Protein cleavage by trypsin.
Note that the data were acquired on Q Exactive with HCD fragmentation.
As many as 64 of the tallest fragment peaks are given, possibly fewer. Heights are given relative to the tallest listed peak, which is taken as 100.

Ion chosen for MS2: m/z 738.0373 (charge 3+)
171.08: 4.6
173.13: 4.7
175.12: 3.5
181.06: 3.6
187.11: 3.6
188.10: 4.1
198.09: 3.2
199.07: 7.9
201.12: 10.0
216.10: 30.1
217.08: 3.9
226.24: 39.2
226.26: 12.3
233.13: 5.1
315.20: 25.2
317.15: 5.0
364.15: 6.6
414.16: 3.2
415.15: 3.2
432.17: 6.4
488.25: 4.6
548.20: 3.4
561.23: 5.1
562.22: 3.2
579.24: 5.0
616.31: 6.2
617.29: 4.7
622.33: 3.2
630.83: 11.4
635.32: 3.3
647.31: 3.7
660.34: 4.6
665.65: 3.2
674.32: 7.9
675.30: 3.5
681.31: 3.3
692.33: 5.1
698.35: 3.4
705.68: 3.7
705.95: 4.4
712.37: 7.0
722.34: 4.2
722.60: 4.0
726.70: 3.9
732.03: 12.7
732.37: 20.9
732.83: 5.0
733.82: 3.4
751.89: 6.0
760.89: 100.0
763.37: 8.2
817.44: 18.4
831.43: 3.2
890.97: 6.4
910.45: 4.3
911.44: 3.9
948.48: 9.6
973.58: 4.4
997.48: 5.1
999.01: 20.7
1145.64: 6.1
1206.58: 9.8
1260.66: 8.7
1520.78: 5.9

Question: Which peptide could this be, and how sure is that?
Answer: TNTDFLPYN(+0.98)GDGFKVQVPAK
P(correct): 99%

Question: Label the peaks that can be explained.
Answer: y3 at 315.20, y9 at 973.58, y11 at 1145.64, y12 at 1260.66, y12^2+ at 630.83, y13^2+ at 712.37, y14 at 1520.78, y14^2+ at 760.89, y15^2+ at 817.44, y16^2+ at 890.97, y17^2+ at 948.48, y18^2+ at 999.01, b2 at 216.10, b3 at 317.15, b4 at 432.17, b5 at 579.24, b6 at 692.33, y2-NH3 at 201.12, y14-H2O^2+ at 751.89, b2-H2O at 198.09, b2-NH3 at 199.07, b4-H2O at 414.16, b4-NH3 at 415.15, b5-H2O at 561.23, b5-NH3 at 562.22, b6-H2O at 674.32, b6-NH3 at 675.30, a2 at 188.10, p-H2O^3+ at 732.03, p-NH3^3+ at 732.37, internal-TD at 217.08, internal-TDF at 364.15, internal-PYN(+0.98)GD at 548.20